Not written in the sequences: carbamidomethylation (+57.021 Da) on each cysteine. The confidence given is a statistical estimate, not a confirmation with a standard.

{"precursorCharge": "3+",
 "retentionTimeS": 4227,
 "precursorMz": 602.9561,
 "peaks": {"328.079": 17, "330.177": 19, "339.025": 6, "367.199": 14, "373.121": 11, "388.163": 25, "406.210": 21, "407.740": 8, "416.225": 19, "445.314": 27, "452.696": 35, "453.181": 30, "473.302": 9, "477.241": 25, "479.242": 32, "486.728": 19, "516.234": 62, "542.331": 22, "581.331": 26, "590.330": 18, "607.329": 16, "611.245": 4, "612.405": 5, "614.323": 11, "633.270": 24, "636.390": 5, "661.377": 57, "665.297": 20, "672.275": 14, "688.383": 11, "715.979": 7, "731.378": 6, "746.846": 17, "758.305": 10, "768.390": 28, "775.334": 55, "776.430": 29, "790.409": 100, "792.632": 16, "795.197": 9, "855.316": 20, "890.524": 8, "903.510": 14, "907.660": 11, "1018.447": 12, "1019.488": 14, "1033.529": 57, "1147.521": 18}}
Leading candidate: KEEEMQEIEALAAGMK (confident)
Molecular formula: C75H127N19O28S2; Theoretical neutral mass: 1805.8539 Da; Precursor error: -4.1 ppm; Cleavages seen: 8 of 15; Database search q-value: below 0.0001; Organism: Flavobacterium johnsoniae; Measured neutral mass: 1805.846 Da; Residues whose order the peaks leave open: K1-E4, M5-Q6, A13-K16
Labelled peaks:
m/z 388.163: b(6)^2
m/z 406.210: y(4)
m/z 452.696: b(7)^2
m/z 477.241: y(5)
m/z 516.234: b(4)
m/z 590.330: y(6)
m/z 661.377: y(7)
m/z 758.305: b(6)-NH3
m/z 775.334: b(6)
m/z 790.409: y(8)
m/z 903.510: y(9)

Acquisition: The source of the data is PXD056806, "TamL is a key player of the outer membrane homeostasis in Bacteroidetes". The sample material stems from Flavobacterium johnsoniae. The sample: medium: CYE medium. Proteins were digested with trypsin. Spectra from timsTOF Pro.